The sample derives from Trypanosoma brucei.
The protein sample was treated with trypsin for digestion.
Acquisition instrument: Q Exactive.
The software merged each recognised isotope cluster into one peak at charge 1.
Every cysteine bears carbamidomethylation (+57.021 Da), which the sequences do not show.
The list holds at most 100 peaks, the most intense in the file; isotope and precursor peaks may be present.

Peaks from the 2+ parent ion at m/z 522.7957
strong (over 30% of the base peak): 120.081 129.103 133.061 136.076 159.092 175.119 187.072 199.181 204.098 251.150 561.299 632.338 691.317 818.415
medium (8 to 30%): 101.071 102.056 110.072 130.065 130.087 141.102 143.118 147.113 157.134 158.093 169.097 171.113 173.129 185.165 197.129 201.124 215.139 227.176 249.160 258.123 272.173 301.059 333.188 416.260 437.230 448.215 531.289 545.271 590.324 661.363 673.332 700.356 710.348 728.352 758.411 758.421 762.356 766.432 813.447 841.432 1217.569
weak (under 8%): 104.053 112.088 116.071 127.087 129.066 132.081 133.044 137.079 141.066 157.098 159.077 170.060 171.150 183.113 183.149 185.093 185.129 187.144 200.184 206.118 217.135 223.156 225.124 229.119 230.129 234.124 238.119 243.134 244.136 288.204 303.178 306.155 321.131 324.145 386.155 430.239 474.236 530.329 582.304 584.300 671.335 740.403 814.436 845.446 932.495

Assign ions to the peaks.
y7: 818.415
imm W: 159.092
y6: 632.338
a2: 199.181
y5: 561.299
y1: 175.119
y3: 333.188
y4: 448.215
b2: 227.176
b7: 813.447
y1-NH3: 158.093
imm R-NH3: 112.088
a2 iso1: 200.184

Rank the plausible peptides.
{"LLWAIDTGR": "confident"}

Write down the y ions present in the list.
y1, y3, y4, y5, y6 and y7.

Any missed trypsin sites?
Missed sites: 0.

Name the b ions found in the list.
b2 and b7.